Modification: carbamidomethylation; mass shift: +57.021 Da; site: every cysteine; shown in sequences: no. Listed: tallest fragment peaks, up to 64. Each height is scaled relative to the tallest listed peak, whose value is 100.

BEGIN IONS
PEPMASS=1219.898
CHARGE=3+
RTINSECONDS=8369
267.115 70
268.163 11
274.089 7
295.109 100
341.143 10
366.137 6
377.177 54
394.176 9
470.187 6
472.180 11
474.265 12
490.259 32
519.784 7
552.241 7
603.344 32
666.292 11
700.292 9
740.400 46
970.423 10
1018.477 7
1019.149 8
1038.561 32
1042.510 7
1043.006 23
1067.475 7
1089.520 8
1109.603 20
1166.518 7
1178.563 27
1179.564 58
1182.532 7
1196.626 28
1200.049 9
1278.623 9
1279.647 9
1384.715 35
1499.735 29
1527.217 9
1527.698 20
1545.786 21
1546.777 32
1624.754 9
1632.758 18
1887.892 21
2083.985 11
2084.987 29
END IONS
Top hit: YMVPNPNENSLNSNPVCDLDSTSAGQIHLISDR, 90%
Calculated monoisotopic mass: 3656.6835 Da | Intensity explained: 65%
Peak identities:
295.11  b(2)
267.12  a(2)
377.18  y(3)
740.40  y(6)
1384.72  y(13)
1038.56  y(9)
603.34  y(5)
490.26  y(4)
1499.74  y(14)
1196.63  y(11)
1887.89  y(17)
1109.60  y(10)
1632.76  y(30) 2+
472.18  internal-PVCD
2083.99  y(19)
341.14  internal-PNE
1279.65  y(12)-H2O
1200.05  y(22) 2+
700.29  internal-PVCDLD
394.18  b(3)
1527.22  y(28) 2+
519.78  y(9) 2+
1042.51  y(19) 2+
552.24  internal-PNPNE

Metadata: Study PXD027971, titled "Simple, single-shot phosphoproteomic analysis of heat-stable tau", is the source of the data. The study's record names Macaca mulatta and Rattus norvegicus. The study develops an antibody-free, single-shot LC-MS/MS method to profile phosphorylation across the whole heat-stable tau protein, first in young versus aged rat frontal cortex and then in rhesus macaque prefrontal cortex. Macaques of different ages, young (<18 years) and aged (>18 years), including an aged animal with known low tau phosphorylation, were analysed. Each sample was run as total lysate and after TiO2 phosphopeptide enrichment, using either DTT or TCEP reduction. Sample details: material: dorsolateral prefrontal cortex; time: 25.3 years of age; age group: aged; extract: heat-stable fraction, total lysate (unenriched). Proteolysis was carried out with trypsin. The data come from Q Exactive.